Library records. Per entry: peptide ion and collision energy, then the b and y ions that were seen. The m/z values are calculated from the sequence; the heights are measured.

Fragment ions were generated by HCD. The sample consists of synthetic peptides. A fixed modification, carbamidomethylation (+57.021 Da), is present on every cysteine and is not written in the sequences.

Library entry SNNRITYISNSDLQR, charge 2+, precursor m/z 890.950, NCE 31
175.119 285 y1+
416.262 999 y3+
472.226 143 b4+
819.396 285 y7+
932.480 143 y8+
962.505 285 b8+
1196.591 285 y10+
1309.675 143 y11+
1365.639 571 b12+

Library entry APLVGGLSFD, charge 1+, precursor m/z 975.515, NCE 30
169.097 320 b2+
281.113 140 y2+
282.181 999 b3+
368.145 90 y3+
381.250 460 b4+
438.271 200 b5+
495.293 360 b6+
595.272 130 y6+
608.377 350 b7+
694.341 150 y7+
695.409 160 b8+
904.477 200 y9+

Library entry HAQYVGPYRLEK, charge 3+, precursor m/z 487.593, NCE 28
147.113 170 y1+
209.103 310 b2+
300.150 70 b5++
328.661 30 b6++
337.162 280 b3+
389.239 10 y3+
403.232 270 y6++
431.743 460 y7++
481.277 70 y8++
500.225 999 b4+
536.770 40 b9++
545.341 40 y4+
562.809 70 y9++
593.312 50 b10++
599.294 130 b5+
626.838 160 y10++
656.315 150 b6+
657.833 430 b11++
662.356 270 y11++
708.404 90 y5+
805.457 300 y6+
862.478 839 y7+
961.547 80 y8+
1124.610 30 y9+

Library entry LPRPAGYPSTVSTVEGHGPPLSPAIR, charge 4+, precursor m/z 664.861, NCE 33
175.119 60 y1+
211.144 20 b2+
367.245 10 b3+
378.214 20 b7++
425.761 40 y8++
426.740 20 b8++
456.293 50 y4+
522.801 50 y10++
543.325 50 y5+
551.312 20 y11++
592.357 110 b6+
615.833 30 y12++
634.674 20 y19+++
635.327 20 b19+++
665.367 999 y13++
715.891 50 y14++
753.462 40 y7+
755.420 340 b7+
759.407 180 y15++
808.941 50 y16++
850.515 180 y8+
859.465 40 y17++
902.981 50 y18++
903.960 30 b18++
907.536 190 y9+
939.505 20 b9+
951.508 20 y19++
1040.552 30 b10+
1044.595 30 y10+
1101.616 40 y11+
1139.621 20 b11+
1230.659 20 y12+

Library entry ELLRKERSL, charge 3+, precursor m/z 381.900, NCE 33
132.102 50 y1+
219.134 30 y2+
375.235 100 y3+
394.741 889 y6++
451.283 999 y7++
463.283 80 b7++
504.278 190 y4+
506.799 230 b8++
507.825 290 y8++
632.373 180 y5+